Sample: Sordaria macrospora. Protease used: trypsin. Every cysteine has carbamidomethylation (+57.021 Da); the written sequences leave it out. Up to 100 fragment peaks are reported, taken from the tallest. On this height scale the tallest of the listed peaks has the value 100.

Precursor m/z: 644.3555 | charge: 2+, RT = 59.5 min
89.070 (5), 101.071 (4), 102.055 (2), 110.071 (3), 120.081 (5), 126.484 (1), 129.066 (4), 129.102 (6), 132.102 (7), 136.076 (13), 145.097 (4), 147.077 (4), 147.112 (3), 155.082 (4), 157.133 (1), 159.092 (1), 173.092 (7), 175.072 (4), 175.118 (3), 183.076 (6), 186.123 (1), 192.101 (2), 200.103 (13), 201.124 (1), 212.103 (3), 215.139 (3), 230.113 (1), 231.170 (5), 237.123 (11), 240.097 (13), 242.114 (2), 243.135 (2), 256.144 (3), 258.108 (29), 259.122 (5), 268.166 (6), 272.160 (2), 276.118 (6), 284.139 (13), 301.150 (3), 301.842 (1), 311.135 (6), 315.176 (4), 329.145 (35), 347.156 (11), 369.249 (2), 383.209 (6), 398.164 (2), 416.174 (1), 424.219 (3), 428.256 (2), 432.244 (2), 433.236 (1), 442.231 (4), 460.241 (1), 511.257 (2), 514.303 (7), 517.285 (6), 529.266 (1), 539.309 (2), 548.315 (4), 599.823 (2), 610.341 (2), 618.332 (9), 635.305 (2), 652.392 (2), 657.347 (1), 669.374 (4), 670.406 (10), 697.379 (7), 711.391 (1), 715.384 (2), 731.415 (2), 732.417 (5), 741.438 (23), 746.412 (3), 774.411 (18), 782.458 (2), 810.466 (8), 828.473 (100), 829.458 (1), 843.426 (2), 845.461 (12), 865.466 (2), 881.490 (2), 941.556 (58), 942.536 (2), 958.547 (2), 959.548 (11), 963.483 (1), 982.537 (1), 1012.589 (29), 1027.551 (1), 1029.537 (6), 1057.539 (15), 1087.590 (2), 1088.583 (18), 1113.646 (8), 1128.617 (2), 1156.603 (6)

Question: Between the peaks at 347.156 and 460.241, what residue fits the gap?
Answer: Between the peaks lies a gap of 113.085, matching leucine or isoleucine (L/I), for which the residue mass is 113.084.

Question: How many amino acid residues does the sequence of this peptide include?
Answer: 12 amino acid residues.

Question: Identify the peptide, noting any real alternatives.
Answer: {"SSTALSARPWVL": "99%"}

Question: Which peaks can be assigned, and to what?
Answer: 132.102: y1; 145.097: internal-TA-CO; 147.077: a2; 155.082: internal-TA-H2O; 159.092: immonium W; 173.092: internal-TA; 175.072: b2; 201.124: internal-LS; 231.170: y2; 256.144: internal-PW-CO; 258.108: b3-H2O; 272.160: internal-ALS; 276.118: b3; 284.139: internal-PW; 315.176: internal-SAR; 329.145: b4-H2O; 347.156: b4; 383.209: internal-PWV; 432.244: a5; 442.231: b5-H2O; 460.241: b5; 514.303: y4; 529.266: b10++; 539.309: internal-RPWV; 548.315: y10-H2O++; 670.406: y5; 741.438: y6; 746.412: a8; 774.411: b8; 810.466: y7-H2O; 828.473: y7; 941.556: y8; 1012.589: y9; 1057.539: b10; 1113.646: y10; 1128.617: a11; 1156.603: b11

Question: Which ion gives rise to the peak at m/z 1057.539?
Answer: That's b10 at m/z 1057.539, in other words the first 10 residues (SSTALSARPW), charge 1+.

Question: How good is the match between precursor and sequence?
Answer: Theoretical m/z = 644.3564, thus error = -1.4 ppm.